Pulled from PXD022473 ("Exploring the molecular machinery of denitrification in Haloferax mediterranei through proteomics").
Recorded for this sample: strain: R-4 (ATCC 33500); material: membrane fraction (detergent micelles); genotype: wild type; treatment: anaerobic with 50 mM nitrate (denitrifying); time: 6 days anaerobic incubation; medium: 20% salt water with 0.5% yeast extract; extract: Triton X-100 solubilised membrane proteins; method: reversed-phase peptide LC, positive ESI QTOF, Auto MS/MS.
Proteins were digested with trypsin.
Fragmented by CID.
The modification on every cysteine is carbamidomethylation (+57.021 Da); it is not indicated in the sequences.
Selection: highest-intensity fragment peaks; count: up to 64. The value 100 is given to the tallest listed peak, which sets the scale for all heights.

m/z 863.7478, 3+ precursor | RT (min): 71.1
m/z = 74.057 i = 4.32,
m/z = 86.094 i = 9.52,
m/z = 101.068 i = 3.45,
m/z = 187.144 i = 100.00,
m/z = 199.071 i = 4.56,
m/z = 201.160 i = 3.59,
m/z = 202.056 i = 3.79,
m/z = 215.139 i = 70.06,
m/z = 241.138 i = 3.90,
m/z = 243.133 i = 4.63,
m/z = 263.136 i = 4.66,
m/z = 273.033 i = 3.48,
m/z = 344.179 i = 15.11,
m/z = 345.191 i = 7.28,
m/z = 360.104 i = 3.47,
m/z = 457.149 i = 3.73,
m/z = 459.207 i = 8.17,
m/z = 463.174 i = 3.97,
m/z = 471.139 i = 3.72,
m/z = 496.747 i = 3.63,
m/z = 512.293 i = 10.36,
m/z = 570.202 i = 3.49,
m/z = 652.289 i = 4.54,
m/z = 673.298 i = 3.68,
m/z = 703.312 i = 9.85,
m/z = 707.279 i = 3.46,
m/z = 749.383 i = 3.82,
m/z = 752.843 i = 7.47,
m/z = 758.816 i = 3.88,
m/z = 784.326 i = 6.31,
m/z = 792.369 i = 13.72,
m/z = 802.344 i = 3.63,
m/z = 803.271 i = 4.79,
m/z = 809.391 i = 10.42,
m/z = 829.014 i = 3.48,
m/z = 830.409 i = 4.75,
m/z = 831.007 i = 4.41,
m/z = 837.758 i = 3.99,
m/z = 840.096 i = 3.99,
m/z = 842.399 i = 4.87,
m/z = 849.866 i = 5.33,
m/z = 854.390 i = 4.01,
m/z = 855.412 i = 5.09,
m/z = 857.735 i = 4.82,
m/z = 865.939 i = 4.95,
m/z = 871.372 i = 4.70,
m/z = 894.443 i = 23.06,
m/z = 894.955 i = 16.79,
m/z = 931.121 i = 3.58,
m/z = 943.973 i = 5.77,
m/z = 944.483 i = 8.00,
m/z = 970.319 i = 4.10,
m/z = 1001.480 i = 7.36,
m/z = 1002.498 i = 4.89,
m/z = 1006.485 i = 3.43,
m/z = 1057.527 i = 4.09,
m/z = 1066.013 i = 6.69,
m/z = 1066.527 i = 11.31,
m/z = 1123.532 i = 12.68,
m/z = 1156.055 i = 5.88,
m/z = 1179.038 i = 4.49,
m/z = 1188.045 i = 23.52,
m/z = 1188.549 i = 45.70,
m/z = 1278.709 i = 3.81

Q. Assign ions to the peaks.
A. y4+ (512.29), y8++ (496.75), y11++ +M(+15.99)HE (703.31), y12++ +V (752.84), y13++ +I (809.39), y14++ +I (865.94), y15++ +G (894.44), y16++ +V (943.97), y17++ +D (1001.48), y18++ +E (1066.01), y19++ +D (1123.53), y20++ +E (1188.05), y20+++ (792.37), b2+ +TL (215.14), b3+ +E (344.18), b4+ +D (459.21), b7+ +EDV (802.34), y20-H2O++ (1179.04), b7-H2O+ (784.33), a2+ (187.14), precursor-H2O+++ (857.74), LE internal (243.13), DED internal (360.10), L/I immonium (86.09), y16++ isotope (944.48), y20++ isotope (1188.55)

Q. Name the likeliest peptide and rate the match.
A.
1) TLEDEDVGIIVM(+15.99)HEHDLDHLSR, probability 99%